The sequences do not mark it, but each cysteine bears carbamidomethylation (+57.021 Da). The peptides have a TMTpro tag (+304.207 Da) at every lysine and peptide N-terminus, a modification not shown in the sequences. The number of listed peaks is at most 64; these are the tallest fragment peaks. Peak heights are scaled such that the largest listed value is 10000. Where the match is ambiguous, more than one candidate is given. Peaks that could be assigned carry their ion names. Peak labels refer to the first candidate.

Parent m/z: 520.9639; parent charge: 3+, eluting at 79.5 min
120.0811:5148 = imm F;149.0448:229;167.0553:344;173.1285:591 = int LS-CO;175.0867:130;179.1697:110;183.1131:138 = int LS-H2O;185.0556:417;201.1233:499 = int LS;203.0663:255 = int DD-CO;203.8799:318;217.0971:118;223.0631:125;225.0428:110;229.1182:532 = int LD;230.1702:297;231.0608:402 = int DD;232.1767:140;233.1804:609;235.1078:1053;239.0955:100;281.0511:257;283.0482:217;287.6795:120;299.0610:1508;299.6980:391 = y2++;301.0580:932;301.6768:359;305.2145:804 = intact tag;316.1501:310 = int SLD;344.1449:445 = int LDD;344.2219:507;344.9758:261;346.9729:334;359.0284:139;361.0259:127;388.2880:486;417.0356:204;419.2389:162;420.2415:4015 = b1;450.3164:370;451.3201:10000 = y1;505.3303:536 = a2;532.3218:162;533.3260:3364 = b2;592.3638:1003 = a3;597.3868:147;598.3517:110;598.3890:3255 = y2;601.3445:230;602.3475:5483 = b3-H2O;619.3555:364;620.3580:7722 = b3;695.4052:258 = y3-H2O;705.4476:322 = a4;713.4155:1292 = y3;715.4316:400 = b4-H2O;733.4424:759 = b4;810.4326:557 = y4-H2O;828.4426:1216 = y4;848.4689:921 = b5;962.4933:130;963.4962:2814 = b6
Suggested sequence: DLSLDDFK 99%
Modified residues: only the fixed ones
Theoretical neutral mass: 1559.8692 Da
Precursor error: +0.4 ppm
Intensity explained: 83%
Cleavages seen: 7 of 7
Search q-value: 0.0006
Residues whose order the peaks leave open: none

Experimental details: Recorded for this sample: organism: Homo sapiens; strain: H1299; material: cells. Digested with trypsin. The instrument was Q Exactive HF-X.